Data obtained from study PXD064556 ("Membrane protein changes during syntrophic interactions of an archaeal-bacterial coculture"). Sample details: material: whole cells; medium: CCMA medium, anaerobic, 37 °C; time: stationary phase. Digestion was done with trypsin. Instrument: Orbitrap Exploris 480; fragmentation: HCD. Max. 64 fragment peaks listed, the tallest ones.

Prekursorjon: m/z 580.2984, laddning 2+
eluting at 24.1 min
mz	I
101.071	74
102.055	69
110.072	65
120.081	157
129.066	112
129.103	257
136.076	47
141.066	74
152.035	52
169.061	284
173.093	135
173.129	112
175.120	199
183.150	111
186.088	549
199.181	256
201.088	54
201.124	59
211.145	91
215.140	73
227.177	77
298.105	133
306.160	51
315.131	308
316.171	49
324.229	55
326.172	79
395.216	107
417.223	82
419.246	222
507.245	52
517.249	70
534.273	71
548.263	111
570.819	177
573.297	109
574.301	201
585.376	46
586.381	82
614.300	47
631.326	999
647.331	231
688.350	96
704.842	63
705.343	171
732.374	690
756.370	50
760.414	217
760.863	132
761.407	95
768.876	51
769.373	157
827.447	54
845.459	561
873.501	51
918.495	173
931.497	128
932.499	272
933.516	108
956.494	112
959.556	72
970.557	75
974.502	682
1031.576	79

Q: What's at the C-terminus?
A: Arginine, written R.

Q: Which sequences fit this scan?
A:
- GQELTPDIMR: 99%

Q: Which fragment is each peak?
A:
175.120 → y1
306.160 → y2
419.246 → y3
534.273 → y4
631.326 → y5
732.374 → y6
845.459 → y7
974.502 → y8
186.088 → b2
315.131 → b3
517.249 → y4-17
614.300 → y5-17
827.447 → y7-18
956.494 → y8-18
169.061 → b2-17
298.105 → b3-17
215.140 → LT internal
326.172 → PDI internal
101.071 → immonium Q
102.055 → immonium E